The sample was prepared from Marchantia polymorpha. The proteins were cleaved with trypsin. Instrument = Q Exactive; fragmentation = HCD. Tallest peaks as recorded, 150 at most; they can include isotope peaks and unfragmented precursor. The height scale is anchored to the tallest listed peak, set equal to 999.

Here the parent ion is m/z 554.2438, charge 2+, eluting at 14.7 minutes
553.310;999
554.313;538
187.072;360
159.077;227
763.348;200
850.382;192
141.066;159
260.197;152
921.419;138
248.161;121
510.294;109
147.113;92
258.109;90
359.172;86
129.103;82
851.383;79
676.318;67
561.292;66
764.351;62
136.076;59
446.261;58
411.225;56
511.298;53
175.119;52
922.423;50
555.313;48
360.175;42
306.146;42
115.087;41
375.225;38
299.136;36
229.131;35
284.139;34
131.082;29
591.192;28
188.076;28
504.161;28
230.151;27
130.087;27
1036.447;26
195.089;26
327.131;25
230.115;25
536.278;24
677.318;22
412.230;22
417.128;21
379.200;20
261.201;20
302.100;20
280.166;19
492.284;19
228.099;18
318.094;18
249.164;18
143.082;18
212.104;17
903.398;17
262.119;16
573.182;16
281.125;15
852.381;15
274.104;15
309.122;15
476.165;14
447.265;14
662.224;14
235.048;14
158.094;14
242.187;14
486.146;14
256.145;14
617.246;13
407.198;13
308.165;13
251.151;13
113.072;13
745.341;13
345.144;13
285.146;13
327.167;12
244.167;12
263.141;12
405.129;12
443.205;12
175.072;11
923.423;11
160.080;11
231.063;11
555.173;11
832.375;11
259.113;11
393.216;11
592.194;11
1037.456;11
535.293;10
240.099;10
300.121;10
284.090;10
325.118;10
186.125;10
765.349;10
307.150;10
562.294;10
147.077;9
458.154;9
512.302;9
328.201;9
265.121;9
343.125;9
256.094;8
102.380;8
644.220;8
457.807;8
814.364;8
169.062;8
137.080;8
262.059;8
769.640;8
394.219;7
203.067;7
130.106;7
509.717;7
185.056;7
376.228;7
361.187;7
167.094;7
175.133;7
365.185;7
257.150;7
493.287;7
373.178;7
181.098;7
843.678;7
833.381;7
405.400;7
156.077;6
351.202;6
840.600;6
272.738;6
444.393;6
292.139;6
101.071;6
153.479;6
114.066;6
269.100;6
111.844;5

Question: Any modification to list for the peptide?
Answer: No modification to report.

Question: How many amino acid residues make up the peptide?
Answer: The peptide is 11 residues long.

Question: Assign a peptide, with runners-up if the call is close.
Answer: ADASSDDADLK [very high, 99%]

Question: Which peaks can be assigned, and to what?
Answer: 147.11 y1, 260.20 y2, 375.23 y3, 446.26 y4, 561.29 y5, 676.32 y6, 763.35 y7, 850.38 y8, 921.42 y9, 1036.45 y10, 187.07 b2, 258.11 b3, 345.14 b4, 662.22 b7, 129.10 y1-18, 130.09 y1-17, 242.19 y2-18, 745.34 y7-18, 832.38 y8-18, 509.72 y10-18^2, 169.06 b2-18, 240.10 b3-18, 327.13 b4-18, 644.22 b7-18, 159.08 a2, 230.12 a3, 147.08 int. SS-28, 175.07 int. SS, 185.06 int. SD-18, 203.07 int. SD, 231.06 int. DD, 256.09 int. DAS-18, 274.10 int. DAS, 302.10 int. DDA, 318.09 int. SDD, 405.13 int. SSDD, 417.13 int. DDAD, 130.11 y1-18 iso1, 160.08 a2 iso1, 188.08 b2 iso1, 259.11 b3 iso1, 261.20 y2 iso1, 376.23 y3 iso1, 447.27 y4 iso1, 562.29 y5 iso1, 677.32 y6 iso1, 764.35 y7 iso1, 765.35 y7 iso2, 833.38 y8-18 iso1, 851.38 y8 iso1, 852.38 y8 iso2, 922.42 y9 iso1, 923.42 y9 iso2, 1037.46 y10 iso1

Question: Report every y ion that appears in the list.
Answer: y1, y2, y3, y4, y5, y6, y7, y8, y9 and y10.

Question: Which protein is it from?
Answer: BAT2 N-terminal domain-containing protein (AXG93_4291s1000, A0A176VQG3), residues 2261 to 2271; number of other genes with the same peptide: 1.

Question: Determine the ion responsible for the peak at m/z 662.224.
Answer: Peak at m/z 662.224, assigned b7: the first 7 residues (ADASSDD), charge 1+.